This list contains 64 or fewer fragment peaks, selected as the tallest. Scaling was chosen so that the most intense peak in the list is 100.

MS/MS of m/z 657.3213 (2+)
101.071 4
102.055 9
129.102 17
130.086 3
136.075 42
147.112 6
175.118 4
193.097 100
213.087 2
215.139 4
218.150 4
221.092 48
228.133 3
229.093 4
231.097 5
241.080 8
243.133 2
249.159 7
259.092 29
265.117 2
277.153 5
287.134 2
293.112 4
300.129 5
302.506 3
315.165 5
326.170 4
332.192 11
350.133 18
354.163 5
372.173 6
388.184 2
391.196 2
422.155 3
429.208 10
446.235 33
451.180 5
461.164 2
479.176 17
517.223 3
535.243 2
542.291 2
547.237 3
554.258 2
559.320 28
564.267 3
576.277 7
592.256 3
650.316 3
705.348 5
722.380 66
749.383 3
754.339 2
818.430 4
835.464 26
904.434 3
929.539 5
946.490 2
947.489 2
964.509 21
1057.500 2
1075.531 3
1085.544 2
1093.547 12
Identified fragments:
* 147.112 = y1 +K
* 218.150 = y2 +A
* 332.192 = y3 +N
* 446.235 = y4 +N
* 559.320 = y5 +I
* 722.380 = y6 +Y
* 835.464 = y7 +I
* 964.509 = y8 +E
* 1093.547 = y9 +E
* 221.092 = b2 +GY
* 350.133 = b3 +E
* 479.176 = b4 +E
* 592.256 = b5 +I
* 129.102 = y1-H2O
* 130.086 = y1-NH3
* 315.165 = y3-NH3
* 429.208 = y4-NH3
* 542.291 = y5-NH3
* 705.348 = y6-NH3
* 946.490 = y8-H2O
* 947.489 = y8-NH3
* 1075.531 = y9-H2O
* 461.164 = b4-H2O
* 193.097 = a2
* 451.180 = a4
* 564.267 = a5
* 215.139 = internal-EI-CO
* 228.133 = internal-IN
* 229.093 = internal-NN
* 231.097 = internal-EE-CO
* 241.080 = internal-EE-H2O
* 243.133 = internal-EI
* 249.159 = internal-IY-CO
* 259.092 = internal-EE
* 265.117 = internal-YE-CO
* 277.153 = internal-IY
* 293.112 = internal-YE
* 300.129 = internal-NNA
* 354.163 = internal-EEI-H2O
* 372.173 = internal-EEI
* 391.196 = internal-YIN
* 422.155 = internal-YEE
* 535.243 = internal-YEEI
* 102.055 = imm E
* 136.075 = imm Y
ID: GYEEIYINNAK
Conf.: 99%
Modifications: none | Molecular formula: C59H88N14O20 | Mass error: -1.4 ppm | Backbone bonds with an ion: 9 of 10 | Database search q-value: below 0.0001 | Neutral mass: 1312.628 Da | Stretches of unproven order: G1-Y2

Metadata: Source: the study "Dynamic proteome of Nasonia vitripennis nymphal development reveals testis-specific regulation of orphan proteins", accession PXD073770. Sample source (organism): Nasonia vitripennis. Proteolysis was carried out with trypsin. MS used: Q Exactive HF.